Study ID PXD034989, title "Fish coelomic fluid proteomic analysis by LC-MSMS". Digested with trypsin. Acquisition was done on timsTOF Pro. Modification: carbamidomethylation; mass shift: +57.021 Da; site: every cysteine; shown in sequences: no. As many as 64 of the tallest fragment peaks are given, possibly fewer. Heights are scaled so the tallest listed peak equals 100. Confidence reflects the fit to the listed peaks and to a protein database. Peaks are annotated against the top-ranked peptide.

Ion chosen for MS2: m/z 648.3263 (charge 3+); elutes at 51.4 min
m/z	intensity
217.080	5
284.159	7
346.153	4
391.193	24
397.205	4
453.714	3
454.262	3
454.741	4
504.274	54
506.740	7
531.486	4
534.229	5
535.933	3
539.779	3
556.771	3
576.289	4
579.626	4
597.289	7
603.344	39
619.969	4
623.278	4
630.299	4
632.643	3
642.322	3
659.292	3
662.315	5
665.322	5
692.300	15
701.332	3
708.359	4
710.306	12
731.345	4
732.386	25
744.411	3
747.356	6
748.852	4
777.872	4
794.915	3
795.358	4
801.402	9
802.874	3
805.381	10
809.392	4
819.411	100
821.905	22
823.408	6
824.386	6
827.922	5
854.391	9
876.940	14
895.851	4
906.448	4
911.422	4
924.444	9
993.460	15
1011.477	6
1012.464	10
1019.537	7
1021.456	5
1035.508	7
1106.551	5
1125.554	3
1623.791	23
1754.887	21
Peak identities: SE internal at 217.080, b3-H2O at 284.159, y3 at 391.193, b9-H2O^2+ at 453.714, y4 at 504.274, b12-H2O^2+ at 597.289, y5 at 603.344, PEHSTA internal at 623.278, parent-H2O^3+ at 642.322, b6 at 665.322, y13^2+ at 708.359, y6 at 732.386, y7-H2O at 801.402, y7 at 819.411, b9 at 924.444, b10-H2O at 993.460, b10 at 1011.477, y9 at 1019.537, b11-H2O at 1106.551, y15-H2O at 1623.791, y16 at 1754.887
Candidate: STIPEHSTASLSEVITDR
Posterior probability: 99%
Formula: C81H135N23O32 | Mass error: -3.7 ppm | Share of listed intensity explained: 61% | Cleavages seen: 10 of 17 | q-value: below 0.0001